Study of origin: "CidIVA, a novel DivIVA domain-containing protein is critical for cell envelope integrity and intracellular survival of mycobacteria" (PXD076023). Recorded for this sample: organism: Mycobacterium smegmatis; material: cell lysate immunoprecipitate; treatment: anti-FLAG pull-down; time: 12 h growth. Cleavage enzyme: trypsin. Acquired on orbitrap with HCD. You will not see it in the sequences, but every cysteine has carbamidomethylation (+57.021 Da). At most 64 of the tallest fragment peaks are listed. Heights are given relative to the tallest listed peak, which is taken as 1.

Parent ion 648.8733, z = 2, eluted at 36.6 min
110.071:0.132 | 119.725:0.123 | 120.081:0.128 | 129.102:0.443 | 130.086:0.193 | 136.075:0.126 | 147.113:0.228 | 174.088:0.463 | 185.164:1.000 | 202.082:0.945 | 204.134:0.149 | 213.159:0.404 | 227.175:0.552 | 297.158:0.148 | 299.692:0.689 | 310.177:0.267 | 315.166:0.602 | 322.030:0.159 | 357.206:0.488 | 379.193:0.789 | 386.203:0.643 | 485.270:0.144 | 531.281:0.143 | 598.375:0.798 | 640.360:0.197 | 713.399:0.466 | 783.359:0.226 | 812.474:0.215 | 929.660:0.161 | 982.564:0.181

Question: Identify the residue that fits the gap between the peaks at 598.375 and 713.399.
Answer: The spacing comes out at 115.024. That corresponds to asparagine (N) with deamidation, residue mass 115.027.

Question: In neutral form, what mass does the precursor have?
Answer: 1295.732 Da, which is the difference m/z − 1.00728 multiplied by 2.

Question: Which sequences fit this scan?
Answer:
1. NSIAVVN(+0.98)AVRPR: firm, 99%

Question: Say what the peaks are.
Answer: a2 = 174.088, b2 = 202.082, b3-H2O = 297.158, b3 = 315.166, y6++ = 357.206, b4 = 386.203, b5 = 485.270, y5 = 598.375, precursor-NH3++ = 640.360, y6 = 713.399, y7 = 812.474

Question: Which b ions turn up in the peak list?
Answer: b2, b3, b4 and b5.

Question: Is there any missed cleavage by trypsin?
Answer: No site was missed.

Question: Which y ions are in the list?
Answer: y5, y6 and y7.